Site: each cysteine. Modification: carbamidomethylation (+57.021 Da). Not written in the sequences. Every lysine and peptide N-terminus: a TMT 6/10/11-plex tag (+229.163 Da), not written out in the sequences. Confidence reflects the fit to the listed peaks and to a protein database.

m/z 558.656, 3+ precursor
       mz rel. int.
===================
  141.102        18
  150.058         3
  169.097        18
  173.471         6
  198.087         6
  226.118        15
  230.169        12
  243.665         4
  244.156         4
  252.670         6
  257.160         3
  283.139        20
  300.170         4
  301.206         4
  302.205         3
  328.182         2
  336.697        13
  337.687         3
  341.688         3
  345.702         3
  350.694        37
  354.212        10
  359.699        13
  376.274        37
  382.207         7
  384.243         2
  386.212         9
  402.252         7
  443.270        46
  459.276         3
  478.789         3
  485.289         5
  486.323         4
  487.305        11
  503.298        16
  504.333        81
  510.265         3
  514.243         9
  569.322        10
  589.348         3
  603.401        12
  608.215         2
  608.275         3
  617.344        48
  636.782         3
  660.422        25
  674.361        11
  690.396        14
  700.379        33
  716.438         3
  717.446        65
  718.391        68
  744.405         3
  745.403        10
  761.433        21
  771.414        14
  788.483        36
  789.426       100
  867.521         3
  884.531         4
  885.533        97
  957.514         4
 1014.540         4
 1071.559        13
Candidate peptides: {"ATTNTAPAGGVQK": "99%"}
Modifications: only the fixed ones
Molecular formula: C66[13C]8H126N18[15N]2O23
Monoisotopic mass: 1672.9514 Da
Intensity explained: 83%
Bonds covered: 12 of 12
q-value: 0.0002
Protein: Putative RNA annealing protein (CTHT_0005620, G0RY68)
Organism: Chaetomium thermophilum
Matched peaks:
int(AP-CO)	141.102
int(AP)	169.097
int(PAG)	226.118
whole tag	230.169
y2-NH3²⁺	244.156
y2²⁺	252.670
int(PAGG)	283.139
b1	301.206
y3²⁺	302.205
y1	376.274
int(PAGGV)	382.207
b2-H2O	384.243
b2	402.252
y7²⁺	443.270
y8²⁺	478.789
b3-H2O	485.289
y2-H2O	486.323
y2-NH3	487.305
b3	503.298
y2	504.333
int(PAGGVQ)	510.265
a4	589.348
y3	603.401
b4	617.344
y4	660.422
a5	690.396
b5-H2O	700.379
y5	717.446
b5	718.391
a6	761.433
b6-H2O	771.414
y6	788.483
b6	789.426
y7	885.533
b8	957.514
b9	1014.540
b10	1071.559

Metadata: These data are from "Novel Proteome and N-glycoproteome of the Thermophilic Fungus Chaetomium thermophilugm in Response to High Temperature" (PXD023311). The biological material was derived from Thermochaetoides thermophila. Conditions of this sample: strain: CGMCC 3.17990; material: mycelium; medium: CCM medium; time: 3 days growth; temperature: 30, 50 and 55 °C mixed in one TMT set; fraction: 10. Proteins were cut into peptides with trypsin. The spectra come from Q Exactive Plus, and fragmentation was by HCD.